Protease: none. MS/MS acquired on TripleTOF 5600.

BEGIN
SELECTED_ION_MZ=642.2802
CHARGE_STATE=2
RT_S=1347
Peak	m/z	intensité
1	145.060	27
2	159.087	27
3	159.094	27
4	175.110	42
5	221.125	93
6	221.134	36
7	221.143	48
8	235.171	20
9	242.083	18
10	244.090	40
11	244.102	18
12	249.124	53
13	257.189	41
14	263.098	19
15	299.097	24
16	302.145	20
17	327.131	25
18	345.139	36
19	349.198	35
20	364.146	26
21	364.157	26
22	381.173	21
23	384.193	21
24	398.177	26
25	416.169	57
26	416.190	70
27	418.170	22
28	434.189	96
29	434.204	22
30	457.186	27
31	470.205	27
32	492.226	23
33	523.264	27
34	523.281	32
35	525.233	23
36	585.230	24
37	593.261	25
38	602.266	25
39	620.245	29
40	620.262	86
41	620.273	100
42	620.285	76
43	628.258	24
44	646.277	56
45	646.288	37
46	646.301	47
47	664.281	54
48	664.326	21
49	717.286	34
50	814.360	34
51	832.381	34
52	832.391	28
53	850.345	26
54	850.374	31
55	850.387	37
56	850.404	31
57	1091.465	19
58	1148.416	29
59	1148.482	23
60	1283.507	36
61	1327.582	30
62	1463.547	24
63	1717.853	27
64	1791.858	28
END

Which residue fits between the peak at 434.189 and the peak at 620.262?
gap=186.073; residue=tryptophan (W); residue mass=186.079

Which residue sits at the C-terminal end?
Valine [V].

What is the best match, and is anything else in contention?
TFDQTAWGDSGV, probability 99%

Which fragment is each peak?
159.094 → imm(W)
175.110 → y2+
221.125 → a2+
249.124 → b2+
327.131 → internal DQT-H2O
345.139 → internal DQT
364.146 → b3+
434.189 → y5+
593.261 → b5+
602.266 → y6-H2O+
620.262 → y6+
646.288 → b6-H2O+
664.281 → b6+
850.374 → b7+
1148.482 → b11-H2O+

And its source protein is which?
Lipolysis-stimulated lipoprotein receptor (LSR, Q86X29), residues 204 to 215.

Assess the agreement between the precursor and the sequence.
That is an error of -0.6 ppm, since the calculated m/z is 642.2806.

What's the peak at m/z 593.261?
The peak at m/z 593.261 is the ion b5+, which here means the first 5 residues (TFDQT), charge 1+.

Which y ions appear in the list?
y2, y5 and y6.